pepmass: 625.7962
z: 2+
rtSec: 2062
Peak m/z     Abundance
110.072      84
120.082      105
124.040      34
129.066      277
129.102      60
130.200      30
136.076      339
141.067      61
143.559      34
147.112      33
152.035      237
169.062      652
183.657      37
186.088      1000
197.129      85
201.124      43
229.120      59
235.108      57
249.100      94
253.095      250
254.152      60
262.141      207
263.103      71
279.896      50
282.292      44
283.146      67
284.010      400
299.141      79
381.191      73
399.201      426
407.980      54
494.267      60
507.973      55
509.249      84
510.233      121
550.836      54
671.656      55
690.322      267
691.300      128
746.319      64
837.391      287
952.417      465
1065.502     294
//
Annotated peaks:
110.07,H immonium
120.08,F immonium
129.10,y1-H2O+
136.08,Y immonium
147.11,y1+
169.06,b2-NH3+
186.09,b2+
201.12,int. ID-CO
229.12,int. ID
235.11,int. DF-CO
253.10,int. HD
262.14,y2+
263.10,int. DF
381.19,y3-H2O+
399.20,y3+
509.25,y4-H2O+
510.23,y4-NH3+
690.32,y5+
837.39,y6+
952.42,y7+
1065.50,y8+
Potential peptides:
1. GQIDFYQHDK [near certain, 99%]
Formula: C56H79N15O18 | Share of listed intensity explained: 71% | Taxon: Homo sapiens | Order not fixed by the main ion series: G1-Q2, Y6-Q7

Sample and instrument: The biological material was derived from Homo sapiens. The spectra were recorded with HCD fragmentation.